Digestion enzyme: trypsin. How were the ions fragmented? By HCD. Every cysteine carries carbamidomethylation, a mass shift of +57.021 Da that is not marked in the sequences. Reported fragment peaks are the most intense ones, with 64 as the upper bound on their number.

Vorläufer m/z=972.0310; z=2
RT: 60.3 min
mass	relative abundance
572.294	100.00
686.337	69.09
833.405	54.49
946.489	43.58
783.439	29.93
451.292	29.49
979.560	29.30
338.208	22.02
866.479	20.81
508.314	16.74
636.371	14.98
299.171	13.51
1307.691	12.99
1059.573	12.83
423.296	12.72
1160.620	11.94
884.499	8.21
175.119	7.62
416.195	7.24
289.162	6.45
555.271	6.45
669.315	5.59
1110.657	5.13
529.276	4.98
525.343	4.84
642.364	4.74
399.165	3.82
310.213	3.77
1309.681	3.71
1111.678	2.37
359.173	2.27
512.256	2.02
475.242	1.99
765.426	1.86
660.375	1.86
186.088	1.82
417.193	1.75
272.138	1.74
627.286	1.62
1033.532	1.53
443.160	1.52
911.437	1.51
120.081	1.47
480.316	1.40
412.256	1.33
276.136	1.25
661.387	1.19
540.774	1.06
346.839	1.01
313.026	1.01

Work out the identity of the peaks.
y1 = 175.119, y2 = 289.162, y3 = 475.242, y4 = 572.294, y5 = 686.337, y6 = 833.405, y7 = 946.489, y8 = 1059.573, y9 = 1160.620, y10 = 1307.691, b3 = 338.208, b4 = 451.292, b5 = 508.314, b6 = 636.371, b7 = 783.439, b10 = 1110.657, y2-NH3 = 272.138, y4-NH3 = 555.271, y5-NH3 = 669.315, b7-H2O = 765.426, b8-H2O = 866.479, b9-H2O = 979.560, a3 = 310.213, a4 = 423.296, a5 = 480.316, int GQ = 186.088, int QF = 276.136, int LGQ = 299.171, int FNP = 359.173, int LLGQ = 412.256, immonium F = 120.081

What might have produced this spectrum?
(-17.03)-QLLLGQFTLLFNPWNR [very strong]

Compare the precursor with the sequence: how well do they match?
The mass error is +0.5 ppm, as the calculated m/z is 972.0305.